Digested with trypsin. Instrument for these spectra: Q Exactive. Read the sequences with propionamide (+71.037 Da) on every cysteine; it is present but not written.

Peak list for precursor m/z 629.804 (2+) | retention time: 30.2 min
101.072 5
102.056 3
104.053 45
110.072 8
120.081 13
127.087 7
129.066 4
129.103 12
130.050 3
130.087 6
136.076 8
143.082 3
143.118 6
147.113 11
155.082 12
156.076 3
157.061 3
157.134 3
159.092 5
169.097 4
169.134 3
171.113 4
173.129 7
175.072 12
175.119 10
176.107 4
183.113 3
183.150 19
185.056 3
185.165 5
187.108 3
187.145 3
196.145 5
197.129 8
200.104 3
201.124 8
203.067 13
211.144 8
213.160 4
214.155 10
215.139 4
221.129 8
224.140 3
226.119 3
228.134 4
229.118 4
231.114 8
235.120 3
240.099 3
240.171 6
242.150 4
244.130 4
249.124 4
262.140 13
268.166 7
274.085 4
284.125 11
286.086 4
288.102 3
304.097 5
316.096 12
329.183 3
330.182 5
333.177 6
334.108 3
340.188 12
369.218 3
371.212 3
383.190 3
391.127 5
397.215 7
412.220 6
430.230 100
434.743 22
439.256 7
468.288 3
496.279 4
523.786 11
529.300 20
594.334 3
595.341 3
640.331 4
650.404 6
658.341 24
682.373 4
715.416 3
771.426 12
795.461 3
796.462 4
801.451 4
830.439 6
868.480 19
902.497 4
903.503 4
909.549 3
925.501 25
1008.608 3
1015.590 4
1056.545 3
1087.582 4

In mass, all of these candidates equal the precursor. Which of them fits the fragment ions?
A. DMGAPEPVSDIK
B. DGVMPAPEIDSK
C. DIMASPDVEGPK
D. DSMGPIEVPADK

Select D (DSMGPIEVPADK). b and y ions that find a matching peak: 2 for A, 1 for B, 4 for C and 14 for D.

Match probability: 99%
Labelled peaks:
m/z 102.056: E immonium
m/z 104.053: M immonium
m/z 127.087: GP-CO internal
m/z 129.103: y1-H2O
m/z 130.087: y1-NH3
m/z 147.113: y1
m/z 155.082: GP internal
m/z 169.097: PA internal
m/z 169.134: VP-CO internal
m/z 175.072: a2
m/z 183.150: PI-CO internal
m/z 185.056: b2-H2O
m/z 197.129: VP internal
m/z 201.124: EV-CO internal
m/z 203.067: b2
m/z 211.144: PI internal
m/z 229.118: EV internal
m/z 244.130: y2-H2O
m/z 262.140: y2
m/z 268.166: GPI internal
m/z 284.125: PAD internal
m/z 316.096: b3-H2O
m/z 333.177: y3
m/z 334.108: b3
m/z 340.188: PIE internal
m/z 383.190: VPAD internal
m/z 391.127: b4
m/z 412.220: y4-H2O
m/z 430.230: y4
m/z 434.743: y8 2+
m/z 439.256: PIEV internal
m/z 529.300: y5
m/z 640.331: y6-H2O
m/z 658.341: y6
m/z 771.426: y7
m/z 868.480: y8
m/z 925.501: y9
m/z 1056.545: y10